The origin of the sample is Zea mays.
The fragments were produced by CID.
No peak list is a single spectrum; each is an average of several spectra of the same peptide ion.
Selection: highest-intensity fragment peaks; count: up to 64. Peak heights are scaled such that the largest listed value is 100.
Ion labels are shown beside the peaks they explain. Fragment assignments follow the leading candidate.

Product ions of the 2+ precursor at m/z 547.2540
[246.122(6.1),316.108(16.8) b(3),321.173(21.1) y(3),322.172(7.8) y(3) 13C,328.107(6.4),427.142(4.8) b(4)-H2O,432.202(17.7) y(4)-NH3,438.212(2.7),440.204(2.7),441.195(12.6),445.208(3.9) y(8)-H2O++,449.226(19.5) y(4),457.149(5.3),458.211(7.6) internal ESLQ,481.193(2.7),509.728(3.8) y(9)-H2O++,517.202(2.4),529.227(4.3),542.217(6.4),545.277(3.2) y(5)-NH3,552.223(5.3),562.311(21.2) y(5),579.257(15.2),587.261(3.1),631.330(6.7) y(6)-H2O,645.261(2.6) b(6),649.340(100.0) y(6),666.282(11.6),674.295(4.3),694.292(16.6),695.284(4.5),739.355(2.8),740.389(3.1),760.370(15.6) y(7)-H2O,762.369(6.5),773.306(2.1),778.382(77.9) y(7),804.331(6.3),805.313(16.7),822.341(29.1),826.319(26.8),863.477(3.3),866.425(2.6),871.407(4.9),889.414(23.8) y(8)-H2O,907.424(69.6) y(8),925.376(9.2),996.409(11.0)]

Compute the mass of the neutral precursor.
The m/z less the proton mass (1.00728), all multiplied by 2, is 1092.493 Da.

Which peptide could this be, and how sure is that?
{"GEEESLQSSK": "very strong, 99%"}

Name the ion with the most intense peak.
At m/z 649.340: y(6), corresponding to the last 6 residues (SLQSSK), charge 1+.

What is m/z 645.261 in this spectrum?
m/z 645.261 is labelled b(6), which refers to the first 6 residues (GEEESL), charge 1+.

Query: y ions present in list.
y3, y4, y5, y6, y7 and y8.

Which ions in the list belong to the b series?
b3 and b6.